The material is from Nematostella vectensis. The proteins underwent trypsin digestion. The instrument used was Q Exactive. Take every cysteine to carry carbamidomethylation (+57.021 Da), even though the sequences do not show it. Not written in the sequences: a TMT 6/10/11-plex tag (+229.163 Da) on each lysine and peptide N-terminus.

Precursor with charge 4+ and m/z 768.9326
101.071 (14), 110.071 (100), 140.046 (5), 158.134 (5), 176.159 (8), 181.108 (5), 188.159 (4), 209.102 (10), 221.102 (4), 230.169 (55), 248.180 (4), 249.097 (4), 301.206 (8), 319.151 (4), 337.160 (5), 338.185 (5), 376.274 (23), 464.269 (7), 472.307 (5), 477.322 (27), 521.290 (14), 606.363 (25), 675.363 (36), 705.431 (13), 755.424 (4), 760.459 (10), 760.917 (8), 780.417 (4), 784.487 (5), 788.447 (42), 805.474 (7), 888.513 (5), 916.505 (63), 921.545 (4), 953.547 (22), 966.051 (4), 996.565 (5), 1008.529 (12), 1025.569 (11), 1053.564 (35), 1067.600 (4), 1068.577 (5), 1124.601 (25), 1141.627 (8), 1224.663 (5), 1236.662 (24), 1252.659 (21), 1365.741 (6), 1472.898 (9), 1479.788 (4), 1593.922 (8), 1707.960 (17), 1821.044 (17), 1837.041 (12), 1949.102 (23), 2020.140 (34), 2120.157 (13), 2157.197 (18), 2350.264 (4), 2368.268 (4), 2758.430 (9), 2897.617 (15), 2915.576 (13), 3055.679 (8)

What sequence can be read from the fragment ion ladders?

Neutral mass 3071.701 Da (precursor m/z 768.9326, 4+).

Take water plus a proton (19.018) as the start and read the y series from the C-terminus:
y1 376.274: +357.256 = K(+229.16)
y2 477.322: +101.048 = T
y3 606.363: +129.041 = E
y4 705.431: +99.068 = V
y6 953.547: +248.116 = tentatively F + T, order unknown
y7 1068.577: +115.030 = D
y9 1236.662: +168.085 = tentatively A + P, order unknown
y10 1593.922: +357.260 = K(+229.16)
y11 1707.960: +114.038 = N
y12 1821.044: +113.084 = L/I
y13 1949.102: +128.058 = Q
y14 2020.140: +71.038 = A
y15 2157.197: +137.057 = H
Subtracting the last y ion from MH+: 915.51 = unidentified residues

b series, read from the N-terminus, beginning at a proton (1.007):
b1 301.206: +300.199 = A with the terminal +229.16
b2 464.269: +163.063 = Y
b3 521.290: +57.021 = G
b5 675.363: +154.073 = tentatively G + P, order unknown
b6 788.447: +113.084 = L/I
b7 916.505: +128.058 = Q
b8 1053.564: +137.059 = H
b9 1124.601: +71.037 = A
b10 1252.659: +128.058 = Q
b11 1365.741: +113.082 = L/I
b12 1479.788: +114.047 = N
b13 1837.041: +357.253 = K(+229.16)
b? 2120.157: +283.116 = tentatively P + W, order unknown
b? 2368.268: +248.111 = tentatively F + T, order unknown

Combined: AYG[154.073]LQHAQLNK[168.085]D[248.111]VETK. These steps give only the mass of each gap. Any L could be I.

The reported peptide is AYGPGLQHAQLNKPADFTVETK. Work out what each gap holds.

154.073 Da is PG, whose residues add up to 154.074.
168.085 Da is PA, whose residues add up to 168.090.
248.111 Da is FT, whose residues add up to 248.116.
Calculated mass 3071.701 Da; observed 3071.701 Da.

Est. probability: 99%
Peak identities:
y1: 376.274
y2: 477.322
y3: 606.363
y4: 705.431
y6: 953.547
y7: 1068.577
y9: 1236.662
y10: 1593.922
y11: 1707.960
y12: 1821.044
y13: 1949.102
y14: 2020.140
y15: 2157.197
b1: 301.206
b2: 464.269
b3: 521.290
b5: 675.363
b6: 788.447
b7: 916.505
b8: 1053.564
b9: 1124.601
b10: 1252.659
b11: 1365.741
b12: 1479.788
b13: 1837.041
b16: 2120.157
b18: 2368.268
y13-H2O^2: 966.051
b18-H2O: 2350.264
a7: 888.513
a8: 1025.569
a10: 1224.663
internal HA-CO: 181.108
internal HA: 209.102
internal QHA: 337.160
internal NK: 472.307
imm Q: 101.071
imm H: 110.071
tag ion: 230.169